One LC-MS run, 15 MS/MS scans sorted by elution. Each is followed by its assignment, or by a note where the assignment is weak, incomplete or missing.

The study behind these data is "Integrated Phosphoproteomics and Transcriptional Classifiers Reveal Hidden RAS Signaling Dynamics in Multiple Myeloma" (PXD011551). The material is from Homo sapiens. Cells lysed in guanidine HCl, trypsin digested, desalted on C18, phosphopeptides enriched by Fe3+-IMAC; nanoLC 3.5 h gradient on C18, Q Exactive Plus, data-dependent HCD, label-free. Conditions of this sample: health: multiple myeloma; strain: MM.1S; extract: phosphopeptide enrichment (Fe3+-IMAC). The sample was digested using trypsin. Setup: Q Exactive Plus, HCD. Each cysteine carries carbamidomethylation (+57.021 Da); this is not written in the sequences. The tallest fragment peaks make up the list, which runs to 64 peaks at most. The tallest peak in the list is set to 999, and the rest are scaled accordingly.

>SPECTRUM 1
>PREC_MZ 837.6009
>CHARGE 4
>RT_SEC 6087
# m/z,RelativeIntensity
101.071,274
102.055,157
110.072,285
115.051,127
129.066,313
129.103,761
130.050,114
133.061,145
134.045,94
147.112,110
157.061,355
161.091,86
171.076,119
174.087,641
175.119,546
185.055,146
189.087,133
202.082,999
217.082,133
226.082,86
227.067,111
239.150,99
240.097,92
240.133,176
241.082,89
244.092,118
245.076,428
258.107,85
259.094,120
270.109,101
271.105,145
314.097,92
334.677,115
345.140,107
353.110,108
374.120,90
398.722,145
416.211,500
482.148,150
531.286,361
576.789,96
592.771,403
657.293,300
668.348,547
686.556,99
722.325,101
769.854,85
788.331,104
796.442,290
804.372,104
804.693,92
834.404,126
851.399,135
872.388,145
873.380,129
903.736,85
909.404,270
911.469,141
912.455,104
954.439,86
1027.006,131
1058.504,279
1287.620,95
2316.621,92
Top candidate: NSS(ph)TDQGSDEEGSLQKEQESAM(ox)DKHNLER with an M+2 precursor (30%); alternatively NSSTDQGSDEEGS(ph)LQKEQESAM(ox)DKHNLER with an M+2 precursor (20%); alternatively NSSTDQGS(ph)DEEGSLQKEQESAM(ox)DKHNLER with an M+2 precursor (15%); alternatively NSSTDQGSDEEGSLQKEQES(ph)AM(ox)DKHNLER with an M+2 precursor (10%)
These differ only in where the modification sits.
Explained peaks (top candidate):
mz,ion
175.119,y1
531.286,y4
668.348,y5
334.677,y5^2+
796.442,y6
398.722,y6^2+
911.469,y7
1058.504,y8
202.082,b2
185.055,b2-17
271.105,b3-98
174.087,a2
345.140,internal-TDQ
374.120,internal-DEE
101.071,immonium Q
102.055,immonium E
110.072,immonium H

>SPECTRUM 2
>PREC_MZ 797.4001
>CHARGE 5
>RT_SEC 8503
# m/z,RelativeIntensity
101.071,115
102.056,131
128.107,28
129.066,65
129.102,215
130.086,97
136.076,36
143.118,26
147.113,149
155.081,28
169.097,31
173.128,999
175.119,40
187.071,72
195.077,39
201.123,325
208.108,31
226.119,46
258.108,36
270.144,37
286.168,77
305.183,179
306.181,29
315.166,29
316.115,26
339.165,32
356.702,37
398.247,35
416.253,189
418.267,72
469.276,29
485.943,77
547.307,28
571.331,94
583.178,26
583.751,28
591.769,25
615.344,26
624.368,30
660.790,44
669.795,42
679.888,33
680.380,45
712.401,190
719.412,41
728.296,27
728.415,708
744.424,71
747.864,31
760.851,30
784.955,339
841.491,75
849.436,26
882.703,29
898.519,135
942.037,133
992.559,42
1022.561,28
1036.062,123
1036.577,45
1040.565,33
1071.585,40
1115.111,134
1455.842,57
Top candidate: TVSS(ph)PPTS(ph)PRPGSAATVSASTSNIIPPRHQKPAGAPATK with an M+1 precursor (25%); alternatively TVS(ph)S(ph)PPTSPRPGSAATVSASTSNIIPPRHQKPAGAPATK with an M+1 precursor (10%); alternatively TVS(ph)SPPTS(ph)PRPGSAATVSASTSNIIPPRHQKPAGAPATK with an M+1 precursor (10%); alternatively TVSS(ph)PPTSPRPGS(ph)AATVSASTSNIIPPRHQKPAGAPATK with an M+1 precursor (10%)
These differ only in where the modification sits.
Explained peaks (top candidate):
mz,ion
147.113,y1
416.253,y4
615.344,y7
712.401,y8
356.702,y8^2+
679.888,y13^2+
728.415,y14^2+
485.943,y14^3+
784.955,y15^2+
841.491,y16^2+
898.519,y17^2+
942.037,y18^2+
992.559,y19^2+
1036.062,y20^2+
1071.585,y21^2+
1115.111,y22^2+
1022.561,y31^3+
201.123,b2
129.102,y1-18
130.086,y1-17
398.247,y4-18
469.276,y5-18
719.412,y14-18^2+
270.144,b3-18
173.128,a2
129.066,internal-AG
155.081,internal-PG
169.097,internal-PA
226.119,internal-PAG
315.166,internal-SNI
744.424,internal-PPRHQK
101.071,immonium Q

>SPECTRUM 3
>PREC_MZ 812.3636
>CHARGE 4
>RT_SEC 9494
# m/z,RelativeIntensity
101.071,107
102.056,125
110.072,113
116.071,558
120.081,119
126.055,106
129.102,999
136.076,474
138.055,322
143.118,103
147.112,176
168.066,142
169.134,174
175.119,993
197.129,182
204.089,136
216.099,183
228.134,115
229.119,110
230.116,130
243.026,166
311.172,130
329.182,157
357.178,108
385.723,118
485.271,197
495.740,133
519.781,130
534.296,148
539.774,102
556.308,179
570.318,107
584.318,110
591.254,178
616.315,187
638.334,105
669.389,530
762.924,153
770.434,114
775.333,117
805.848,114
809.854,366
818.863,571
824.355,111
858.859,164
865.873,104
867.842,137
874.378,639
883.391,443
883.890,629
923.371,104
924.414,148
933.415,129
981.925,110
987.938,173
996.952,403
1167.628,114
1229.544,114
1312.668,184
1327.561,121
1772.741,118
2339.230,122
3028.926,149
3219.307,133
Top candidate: KAEGVALTNATGAVESTS(ph)QAGDRGSVS(ph)SYDR with an M+2 precursor (10%); alternatively KAEGVALTNATGAVESTS(ph)QAGDRGSVSS(ph)YDR with an M+2 precursor (5%); alternatively KAEGVALTNATGAVESTSQAGDRGSVS(ph)S(ph)YDR with an M+2 precursor (5%); alternatively KAEGVALTNATGAVESTSQAGDRGS(ph)VS(ph)SYDR with an M+2 precursor (5%)
These differ only in where the modification sits.
Explained peaks (top candidate):
mz,ion
175.119,y1
329.182,b3
485.271,b5
556.308,b6
669.389,b7
770.434,b8
385.723,b8^2+
311.172,b3-18
519.781,b11-18^2+
228.134,internal-GVA
357.178,internal-AEGV
101.071,immonium Q
102.056,immonium E
136.076,immonium Y

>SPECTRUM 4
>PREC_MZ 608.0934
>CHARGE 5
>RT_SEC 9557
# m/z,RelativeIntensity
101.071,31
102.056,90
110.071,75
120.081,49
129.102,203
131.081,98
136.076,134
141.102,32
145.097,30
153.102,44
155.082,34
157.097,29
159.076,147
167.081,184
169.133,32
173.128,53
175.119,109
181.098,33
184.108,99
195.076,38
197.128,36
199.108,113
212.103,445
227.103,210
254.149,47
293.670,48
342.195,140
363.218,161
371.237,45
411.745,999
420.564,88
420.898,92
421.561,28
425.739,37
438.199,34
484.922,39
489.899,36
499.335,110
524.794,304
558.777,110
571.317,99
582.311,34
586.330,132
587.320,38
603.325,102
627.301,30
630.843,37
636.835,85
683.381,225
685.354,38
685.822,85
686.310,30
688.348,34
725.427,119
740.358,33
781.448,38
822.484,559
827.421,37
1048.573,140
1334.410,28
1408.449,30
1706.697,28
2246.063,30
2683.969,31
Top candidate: ASLGTGTAS(ph)PRTSLEVS(ph)PNPEPPEKPVR with an M+2 precursor (45%); alternatively ASLGT(ph)GTASPRTSLEVS(ph)PNPEPPEKPVR with an M+2 precursor (10%); alternatively ASLGTGT(ph)ASPRTSLEVS(ph)PNPEPPEKPVR with an M+2 precursor (10%); alternatively ASLGTGTASPRTS(ph)LEVS(ph)PNPEPPEKPVR with an M+2 precursor (5%)
These differ only in where the modification sits.
Explained peaks (top candidate):
mz,ion
175.119,y1
371.237,y3
499.335,y4
725.427,y6
363.218,y6^2+
822.484,y7
411.745,y7^2+
1048.573,y9
524.794,y9^2+
420.564,y11^3+
159.076,b2
254.149,b3-18
131.081,a2
169.133,internal-PV-28
184.108,internal-PN-28
197.128,internal-PV
199.108,internal-PE-28
212.103,internal-PN
227.103,internal-PE
438.199,internal-PNPE
102.056,immonium E
420.898,y11^3+ isotope

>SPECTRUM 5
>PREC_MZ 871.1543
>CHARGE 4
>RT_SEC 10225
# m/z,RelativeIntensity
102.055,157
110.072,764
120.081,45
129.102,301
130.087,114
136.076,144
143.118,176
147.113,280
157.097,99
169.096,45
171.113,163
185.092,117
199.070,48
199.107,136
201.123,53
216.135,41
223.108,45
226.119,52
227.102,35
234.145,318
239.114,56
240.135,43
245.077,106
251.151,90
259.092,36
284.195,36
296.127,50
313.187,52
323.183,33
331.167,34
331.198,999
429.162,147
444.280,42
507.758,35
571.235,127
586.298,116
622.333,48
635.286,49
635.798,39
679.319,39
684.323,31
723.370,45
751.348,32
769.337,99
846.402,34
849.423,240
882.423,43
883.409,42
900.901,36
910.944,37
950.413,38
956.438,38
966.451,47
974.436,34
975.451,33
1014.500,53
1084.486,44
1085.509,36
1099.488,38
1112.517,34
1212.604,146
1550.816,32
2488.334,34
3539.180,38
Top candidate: GLLSNHTGS(ph)PRS(ph)PSTTYLHTPTPSEDAAIPSK with an M+2 precursor (70%)
Explained peaks:
mz,ion
147.113,y1
234.145,y2
331.198,y3
444.280,y4
1014.500,y10
507.758,y10^2+
1212.604,y12
171.113,b2
284.195,b3
622.333,b6
723.370,b7
129.102,y1-18
130.087,y1-17
216.135,y2-18
313.187,y3-18
157.097,y3-18^2+
849.423,b9-98
635.286,b12-98^2+
966.451,b18-98^2+
1085.509,b20-98^2+
143.118,a2
185.092,internal-PS
199.107,internal-TP
201.123,internal-LS
239.114,internal-HT
245.077,internal-ED
251.151,internal-LH
429.162,internal-PSED
571.235,internal-PSEDAA
102.055,immonium E
110.072,immonium H
136.076,immonium Y

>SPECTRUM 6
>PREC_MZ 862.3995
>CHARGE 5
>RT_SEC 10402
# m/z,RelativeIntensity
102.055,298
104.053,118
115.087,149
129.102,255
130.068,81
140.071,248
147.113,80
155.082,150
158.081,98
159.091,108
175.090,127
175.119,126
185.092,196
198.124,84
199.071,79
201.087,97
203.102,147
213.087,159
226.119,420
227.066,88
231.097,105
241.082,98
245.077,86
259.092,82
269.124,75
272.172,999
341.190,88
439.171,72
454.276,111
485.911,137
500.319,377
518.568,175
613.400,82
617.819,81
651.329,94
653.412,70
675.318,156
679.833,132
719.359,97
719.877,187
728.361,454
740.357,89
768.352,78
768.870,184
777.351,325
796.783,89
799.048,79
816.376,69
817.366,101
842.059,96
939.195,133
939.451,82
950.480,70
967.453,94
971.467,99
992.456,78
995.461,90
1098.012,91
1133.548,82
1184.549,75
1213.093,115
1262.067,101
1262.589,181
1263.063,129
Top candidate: ETPQGELRPEVVEDEVPRS(ph)PVAEEPGGGGSSSSEAKLS(ph)PR with an M+2 precursor (50%); alternatively ET(ph)PQGELRPEVVEDEVPRSPVAEEPGGGGSSSSEAKLS(ph)PR with an M+2 precursor (40%)
These differ only in where the modification sits.
Organism: Homo sapiens
Explained peaks (top candidate):
mz,ion
175.119,y1
272.172,y2
439.171,y3
967.453,y8
777.351,y16^2+
518.568,y16^3+
1184.549,y33^3+
231.097,b2
341.190,y3-98
454.276,y4-98
653.412,y6-98
651.329,y14-98^2+
679.833,y15-98^2+
728.361,y16-98^2+
768.352,y16-18^2+
213.087,b2-18
102.055,a1
203.102,a2
269.124,internal-PGGG

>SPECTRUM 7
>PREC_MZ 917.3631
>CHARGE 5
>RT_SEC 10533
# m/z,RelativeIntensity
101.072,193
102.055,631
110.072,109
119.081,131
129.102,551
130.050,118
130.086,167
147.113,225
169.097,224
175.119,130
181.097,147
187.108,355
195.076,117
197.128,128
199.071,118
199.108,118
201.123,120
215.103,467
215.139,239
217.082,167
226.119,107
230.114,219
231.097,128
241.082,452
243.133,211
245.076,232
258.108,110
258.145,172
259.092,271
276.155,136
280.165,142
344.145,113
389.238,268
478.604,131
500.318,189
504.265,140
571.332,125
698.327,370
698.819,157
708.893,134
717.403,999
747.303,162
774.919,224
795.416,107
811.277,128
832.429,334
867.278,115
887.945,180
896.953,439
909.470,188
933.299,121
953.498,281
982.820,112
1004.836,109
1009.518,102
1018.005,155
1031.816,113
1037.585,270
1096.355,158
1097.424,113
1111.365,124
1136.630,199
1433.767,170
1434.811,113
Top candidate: VDEEDS(ph)DEESHHDEMS(ph)EQEEELEDDPTVVKNYKDLEK with an M+2 precursor (40%); alternatively VDEEDSDEES(ph)HHDEMS(ph)EQEEELEDDPTVVKNYKDLEK with an M+2 precursor (35%); alternatively VDEEDS(ph)DEES(ph)HHDEMSEQEEELEDDPTVVKNYKDLEK with an M+2 precursor (5%)
These differ only in where the modification sits.
Organism: Homo sapiens
Explained peaks (top candidate):
mz,ion
147.113,y1
276.155,y2
389.238,y3
504.265,y4
795.416,y6
909.470,y7
1136.630,y9
717.403,y12^2+
478.604,y12^3+
774.919,y13^2+
832.429,y14^2+
896.953,y15^2+
953.498,y16^2+
1018.005,y17^2+
215.103,b2
344.145,b3
867.278,b14^2+
129.102,y1-18
130.086,y1-17
258.145,y2-18
708.893,y12-17^2+
887.945,y15-18^2+
1031.816,b17-98^2+
187.108,a2
181.097,internal-PT-18
199.071,internal-ES-18
199.108,internal-PT
201.123,internal-TV
215.139,internal-EL-28
217.082,internal-ES
230.114,internal-EQ-28
231.097,internal-EE-28
241.082,internal-EE-18
243.133,internal-EL
245.076,internal-DE
258.108,internal-EQ
259.092,internal-EE
101.072,immonium Q
102.055,immonium E
110.072,immonium H

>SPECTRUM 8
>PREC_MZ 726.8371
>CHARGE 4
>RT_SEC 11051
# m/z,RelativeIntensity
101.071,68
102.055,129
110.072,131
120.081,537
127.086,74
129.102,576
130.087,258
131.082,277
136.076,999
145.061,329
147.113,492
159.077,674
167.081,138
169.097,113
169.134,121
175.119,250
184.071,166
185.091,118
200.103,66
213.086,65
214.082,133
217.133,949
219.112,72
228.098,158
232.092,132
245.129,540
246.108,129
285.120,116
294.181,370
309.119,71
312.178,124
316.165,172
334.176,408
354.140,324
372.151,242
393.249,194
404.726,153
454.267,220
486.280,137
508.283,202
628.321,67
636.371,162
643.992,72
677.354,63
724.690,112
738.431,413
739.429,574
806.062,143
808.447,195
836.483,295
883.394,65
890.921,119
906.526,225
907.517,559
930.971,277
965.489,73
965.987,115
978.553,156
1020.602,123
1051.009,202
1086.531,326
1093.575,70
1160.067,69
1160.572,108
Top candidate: TGSGSPFAGNS(ph)PAREGEQDAASLKDVFK with an M+1 precursor (99%)
Formula: C120H188N35O47P
Calculated monoisotopic mass: 2902.3134 Da
Organism: Homo sapiens
Explained peaks:
mz,ion
147.113,y1
294.181,y2
393.249,y3
508.283,y4
636.371,y5
836.483,y7
907.517,y8
454.267,y8^2+
978.553,y9
1093.575,y10
930.971,y17^2+
159.077,b2
246.108,b3
129.102,y1-18
130.087,y1-17
965.489,y18-98^2+
1051.009,y20-98^2+
1086.531,y21-98^2+
1160.067,y22-98^2+
228.098,b3-18
285.120,b4-18
372.151,b5-18
131.082,a2
145.061,internal-GS
167.081,internal-SP-18
169.097,internal-PA
185.091,internal-SP
214.082,internal-SGS-18
217.133,internal-PF-28
219.112,internal-FA
232.092,internal-SGS
245.129,internal-PF
316.165,internal-PFA
101.071,immonium Q
102.055,immonium E
120.081,immonium F
965.987,y18-98^2+ isotope
1160.572,y22-98^2+ isotope

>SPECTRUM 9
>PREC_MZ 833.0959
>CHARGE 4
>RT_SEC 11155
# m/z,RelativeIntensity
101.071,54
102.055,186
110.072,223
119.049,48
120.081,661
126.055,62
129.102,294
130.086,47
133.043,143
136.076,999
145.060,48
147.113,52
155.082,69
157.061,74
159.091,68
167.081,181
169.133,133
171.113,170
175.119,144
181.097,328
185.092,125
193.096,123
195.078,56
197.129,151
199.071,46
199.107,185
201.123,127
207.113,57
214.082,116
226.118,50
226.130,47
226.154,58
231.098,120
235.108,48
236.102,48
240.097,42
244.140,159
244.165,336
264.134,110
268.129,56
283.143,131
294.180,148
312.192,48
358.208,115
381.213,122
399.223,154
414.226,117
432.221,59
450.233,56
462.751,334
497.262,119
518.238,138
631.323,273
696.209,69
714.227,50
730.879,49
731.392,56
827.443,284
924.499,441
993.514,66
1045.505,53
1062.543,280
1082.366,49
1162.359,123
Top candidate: RSS(ph)M(ox)SSCGSSGYFSSSPTLSSS(ph)PPVLCNPK with an M+2 precursor (10%); alternatively RSSM(ox)S(ph)SCGSSGYFSSSPTLSSS(ph)PPVLCNPK with an M+2 precursor (5%); alternatively RS(ph)SM(ox)SSCGSSGYFSSSPTLSSS(ph)PPVLCNPK with an M+2 precursor (5%); alternatively RSSM(ox)SS(ph)CGSSGYFSSSPTLSSS(ph)PPVLCNPK with an M+2 precursor (5%)
These differ only in where the modification sits.
Explained peaks (top candidate):
mz,ion
147.113,y1
244.165,y2
358.208,y3
518.238,y4
631.323,y5
827.443,y7
414.226,y7^2+
924.499,y8
462.751,y8^2+
244.140,b2
129.102,y1-18
130.086,y1-17
226.154,y2-18
993.514,y9-98
497.262,y9-98^2+
226.130,b2-18
714.227,b6-18
1162.359,b11-18
145.060,internal-GS
167.081,internal-SP-18
169.133,internal-PV-28
171.113,internal-PT-28
181.097,internal-PT-18
185.092,internal-SP
197.129,internal-PV
199.107,internal-PT
201.123,internal-LS
207.113,internal-FS-28
235.108,internal-FS
294.180,internal-PPV
312.192,internal-PTL
399.223,internal-SPTL
120.081,immonium F
133.043,immonium C(cam)
136.076,immonium Y

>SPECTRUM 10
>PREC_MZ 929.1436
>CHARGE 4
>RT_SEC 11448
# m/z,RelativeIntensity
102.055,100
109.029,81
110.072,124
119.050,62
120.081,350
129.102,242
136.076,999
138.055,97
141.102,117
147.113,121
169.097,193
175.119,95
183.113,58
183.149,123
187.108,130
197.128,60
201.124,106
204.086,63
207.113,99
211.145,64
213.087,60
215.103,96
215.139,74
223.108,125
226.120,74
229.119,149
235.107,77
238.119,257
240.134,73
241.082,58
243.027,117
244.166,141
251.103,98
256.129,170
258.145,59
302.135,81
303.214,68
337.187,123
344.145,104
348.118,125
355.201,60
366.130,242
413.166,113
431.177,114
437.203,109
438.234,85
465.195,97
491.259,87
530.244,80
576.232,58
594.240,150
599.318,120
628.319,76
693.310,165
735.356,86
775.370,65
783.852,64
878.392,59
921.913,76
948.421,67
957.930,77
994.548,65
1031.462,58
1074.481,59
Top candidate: YSDVEVPASVTGYSFASDGDSGTCS(ph)PLRHS(ph)FQK with an M+2 precursor (55%); alternatively YSDVEVPASVTGYSFASDGDS(ph)GTCSPLRHS(ph)FQK with an M+2 precursor (15%); alternatively YSDVEVPASVTGYSFASDGDSGT(ph)CSPLRHS(ph)FQK with an M+2 precursor (5%)
These differ only in where the modification sits.
Explained peaks (top candidate):
mz,ion
147.113,y1
251.103,b2
366.130,b3
465.195,b4
594.240,b5
693.310,b6
129.102,y1-18
258.145,y2-17
491.259,y4-98
628.319,y5-98
783.852,y13-98^2+
348.118,b3-18
576.232,b5-18
223.108,a2
437.203,a4
141.102,internal-PA-28
169.097,internal-PA
183.113,internal-VT-18
183.149,internal-PL-28
187.108,internal-SV
197.128,internal-VP
201.124,internal-VT
207.113,internal-SF-28
211.145,internal-PL
215.103,internal-DV
229.119,internal-VE
235.107,internal-SF
238.119,internal-PAS-18
256.129,internal-PAS
302.135,internal-SDV
344.145,internal-DVE
431.177,internal-SDVE
102.055,immonium E
110.072,immonium H
120.081,immonium F
136.076,immonium Y

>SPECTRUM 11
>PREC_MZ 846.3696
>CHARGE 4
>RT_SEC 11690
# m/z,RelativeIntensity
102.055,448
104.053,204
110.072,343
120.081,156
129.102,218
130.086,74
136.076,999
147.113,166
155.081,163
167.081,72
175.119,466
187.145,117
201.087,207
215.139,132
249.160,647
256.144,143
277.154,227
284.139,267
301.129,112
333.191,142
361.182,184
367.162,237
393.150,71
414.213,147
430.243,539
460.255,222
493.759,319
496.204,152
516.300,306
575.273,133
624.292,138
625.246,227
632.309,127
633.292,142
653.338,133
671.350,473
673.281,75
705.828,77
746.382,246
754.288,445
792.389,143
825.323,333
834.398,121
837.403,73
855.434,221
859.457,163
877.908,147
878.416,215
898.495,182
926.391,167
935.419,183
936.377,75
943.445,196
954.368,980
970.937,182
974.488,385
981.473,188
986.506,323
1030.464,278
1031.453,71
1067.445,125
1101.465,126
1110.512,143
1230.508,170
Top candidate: LYPPGDEEEAELADSSGLYHEGS(ph)PSPGSPWK with an M+1 precursor (98%)
Formula: C146H210N35O56P
Calculated monoisotopic mass: 3380.4398 Da
Organism: Homo sapiens
Explained peaks:
mz,ion
147.113,y1
333.191,y2
430.243,y3
671.350,y6
855.434,y8
673.281,y12^2+
277.154,b2
1101.465,b10
1230.508,b11
129.102,y1-18
130.086,y1-17
653.338,y6-18
981.473,y10-98
1110.512,y11-98
624.292,y12-98^2+
705.828,y13-98^2+
834.398,y16-98^2+
877.908,y17-98^2+
935.419,y18-98^2+
970.937,y19-98^2+
249.160,a2
367.162,internal-PPGD
414.213,internal-LYH
496.204,internal-PPGDE
625.246,internal-PPGDEE
102.055,immonium E
110.072,immonium H
136.076,immonium Y
878.416,y17-98^2+ isotope

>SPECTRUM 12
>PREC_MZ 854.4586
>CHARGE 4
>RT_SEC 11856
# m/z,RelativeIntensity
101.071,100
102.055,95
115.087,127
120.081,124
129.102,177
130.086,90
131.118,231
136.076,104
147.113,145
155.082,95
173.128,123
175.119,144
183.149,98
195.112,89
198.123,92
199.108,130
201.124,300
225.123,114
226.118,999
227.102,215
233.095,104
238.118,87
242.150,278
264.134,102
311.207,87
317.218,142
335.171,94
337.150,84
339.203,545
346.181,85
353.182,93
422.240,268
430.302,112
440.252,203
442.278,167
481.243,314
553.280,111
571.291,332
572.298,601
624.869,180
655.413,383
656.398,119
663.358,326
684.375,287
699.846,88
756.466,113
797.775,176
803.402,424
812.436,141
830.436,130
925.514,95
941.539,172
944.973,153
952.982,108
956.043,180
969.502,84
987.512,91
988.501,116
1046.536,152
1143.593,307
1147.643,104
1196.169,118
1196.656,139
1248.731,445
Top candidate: LQPQITMIPPSAQPPRTQT(ph)PPLGQTPQLGLK with an M+1 precursor (60%); alternatively LQPQITMIPPSAQPPRT(ph)QTPPLGQTPQLGLK with an M+1 precursor (25%)
These differ only in where the modification sits.
Organism: Homo sapiens
Explained peaks (top candidate):
mz,ion
147.113,y1
317.218,y3
430.302,y4
655.413,y6
756.466,y7
941.539,y9
1248.731,y12
624.869,y12^2+
830.436,y23^3+
242.150,b2
339.203,b3
812.436,b7
925.514,b8
129.102,y1-18
130.086,y1-17
956.043,y18-98^2+
1147.643,y22-98^2+
1196.169,y23-98^2+
225.123,b2-17
311.207,a3
346.181,internal-ITM
353.182,internal-PPSA
440.252,internal-PQIT
481.243,internal-PPSAQ
571.291,internal-PQITM
684.375,internal-PQITMI
101.071,immonium Q
572.298,internal-PQITM isotope

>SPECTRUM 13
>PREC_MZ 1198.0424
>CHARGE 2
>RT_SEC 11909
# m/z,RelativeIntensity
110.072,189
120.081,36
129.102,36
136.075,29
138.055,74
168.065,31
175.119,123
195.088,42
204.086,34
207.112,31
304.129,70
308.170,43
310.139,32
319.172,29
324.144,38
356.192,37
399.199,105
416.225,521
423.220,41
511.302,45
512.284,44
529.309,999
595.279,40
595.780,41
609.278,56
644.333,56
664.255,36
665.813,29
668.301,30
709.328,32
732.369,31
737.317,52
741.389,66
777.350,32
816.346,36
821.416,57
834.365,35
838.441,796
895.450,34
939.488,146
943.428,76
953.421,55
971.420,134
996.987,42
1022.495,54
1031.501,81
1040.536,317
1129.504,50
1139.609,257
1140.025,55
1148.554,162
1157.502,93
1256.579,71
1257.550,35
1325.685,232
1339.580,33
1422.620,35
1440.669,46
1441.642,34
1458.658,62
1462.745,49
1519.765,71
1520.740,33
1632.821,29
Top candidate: SFS(ph)TGSDLGHWVTTPPDIPGSR with an M+1 precursor (75%); alternatively S(ph)FSTGSDLGHWVTTPPDIPGSR with an M+1 precursor (10%); alternatively SFSTGS(ph)DLGHWVTTPPDIPGSR with an M+1 precursor (10%)
These differ only in where the modification sits.
Organism: Homo sapiens
Explained peaks (top candidate):
mz,ion
175.119,y1
319.172,y3
416.225,y4
529.309,y5
644.333,y6
741.389,y7
838.441,y8
939.488,y9
1040.536,y10
1139.609,y11
1325.685,y12
1462.745,y13
1519.765,y14
996.987,y19^2+
399.199,y4-17
511.302,y5-18
512.284,y5-17
821.416,y8-17
1031.501,y20-98^2+
304.129,b3-98
664.255,b7-98
834.365,b9-98
971.420,b10-98
1157.502,b11-98
1256.579,b12-98
1458.658,b14-98
207.112,a2
1148.554,prec-98^2+
195.088,internal-GH
308.170,internal-LGH
310.139,internal-PPD
324.144,internal-HW
423.220,internal-PPDI
110.072,immonium H
120.081,immonium F

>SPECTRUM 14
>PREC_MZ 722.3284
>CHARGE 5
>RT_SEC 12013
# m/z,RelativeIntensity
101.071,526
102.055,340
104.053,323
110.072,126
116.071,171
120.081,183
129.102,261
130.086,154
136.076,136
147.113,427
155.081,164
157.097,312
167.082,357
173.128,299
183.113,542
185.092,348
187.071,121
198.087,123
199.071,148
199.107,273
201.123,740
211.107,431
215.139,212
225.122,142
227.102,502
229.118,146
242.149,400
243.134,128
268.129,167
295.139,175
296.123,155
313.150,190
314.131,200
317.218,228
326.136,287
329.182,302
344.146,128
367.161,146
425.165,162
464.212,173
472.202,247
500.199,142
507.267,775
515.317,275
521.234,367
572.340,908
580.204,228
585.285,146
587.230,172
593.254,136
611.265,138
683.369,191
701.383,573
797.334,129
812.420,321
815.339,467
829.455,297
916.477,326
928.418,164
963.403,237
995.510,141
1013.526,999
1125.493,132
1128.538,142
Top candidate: EVDPSTGELQS(ph)LQMPESEGPSSLDPSQEGPTGLK with an M+1 precursor (40%); alternatively EVDPSTGELQSLQMPES(ph)EGPSSLDPSQEGPTGLK with an M+1 precursor (25%); alternatively EVDPSTGELQSLQMPESEGPSS(ph)LDPSQEGPTGLK with an M+1 precursor (15%); alternatively EVDPSTGELQSLQMPESEGPS(ph)SLDPSQEGPTGLK with an M+1 precursor (10%)
These differ only in where the modification sits.
Organism: Homo sapiens
Explained peaks (top candidate):
mz,ion
147.113,y1
317.218,y3
515.317,y5
572.340,y6
701.383,y7
916.477,y9
1013.526,y10
507.267,y10^2+
229.118,b2
344.146,b3
815.339,b8
928.418,b9
129.102,y1-18
130.086,y1-17
683.369,y7-18
812.420,y8-17
995.510,y10-18
211.107,b2-18
326.136,b3-18
611.265,b6-18
797.334,b8-18
102.055,a1
201.123,a2
155.081,internal-GP
157.097,internal-PS-28
167.082,internal-PS-18
185.092,internal-PS
187.071,internal-GE
199.107,internal-PT
215.139,internal-EL-28
225.122,internal-EL-18
227.102,internal-PE
242.149,internal-LQ
243.134,internal-EL
295.139,internal-PSQ-18
313.150,internal-PSQ
472.202,internal-PSTGE
500.199,internal-PESEG
585.285,internal-PSTGEL
101.071,immonium Q
104.053,immonium M

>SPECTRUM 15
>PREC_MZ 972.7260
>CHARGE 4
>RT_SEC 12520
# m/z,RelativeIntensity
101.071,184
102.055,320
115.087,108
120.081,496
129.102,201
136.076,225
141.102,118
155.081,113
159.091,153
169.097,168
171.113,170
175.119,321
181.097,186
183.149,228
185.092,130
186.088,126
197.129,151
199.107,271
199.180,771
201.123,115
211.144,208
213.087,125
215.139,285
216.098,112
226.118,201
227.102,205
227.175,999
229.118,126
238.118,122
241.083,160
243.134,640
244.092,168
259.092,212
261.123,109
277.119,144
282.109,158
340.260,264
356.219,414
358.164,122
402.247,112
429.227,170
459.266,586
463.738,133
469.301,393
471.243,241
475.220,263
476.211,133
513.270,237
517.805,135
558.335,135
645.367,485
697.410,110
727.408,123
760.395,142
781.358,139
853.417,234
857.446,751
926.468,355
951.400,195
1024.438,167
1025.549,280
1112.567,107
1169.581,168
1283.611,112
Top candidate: LILELDPTFEPIPTHM(ox)NALGSQANGSVS(ph)PDSVGGGLR with an M+2 precursor (75%); alternatively LILELDPTFEPIPTHM(ox)NALGSQAN(deam)GSVS(ph)PDSVGGGLR with an M+1 precursor (10%)
The extra dalton could be deamidation or an isotope peak.
Organism: Homo sapiens
Explained peaks (top candidate):
mz,ion
175.119,y1
402.247,y4
459.266,y5
558.335,y6
645.367,y7
760.395,y8
857.446,y9
429.227,y9^2+
1024.438,y10
227.175,b2
340.260,b3
469.301,b4
697.410,b6
926.468,y10-98
463.738,y10-98^2+
513.270,y11-98^2+
1112.567,y12-98
1169.581,y13-98
199.180,a2
171.113,internal-LG
181.097,internal-PT-18
183.149,internal-PI-28
185.092,internal-DP-28
186.088,internal-NA
199.107,internal-PT
201.123,internal-LD-28
211.144,internal-PI
213.087,internal-DP
215.139,internal-LE-28
216.098,internal-SQ
227.102,internal-EP
229.118,internal-LD
243.134,internal-LE
277.119,internal-FE
356.219,internal-ILE
471.243,internal-LELD
475.220,internal-PTFE
101.071,immonium Q
102.055,immonium E
120.081,immonium F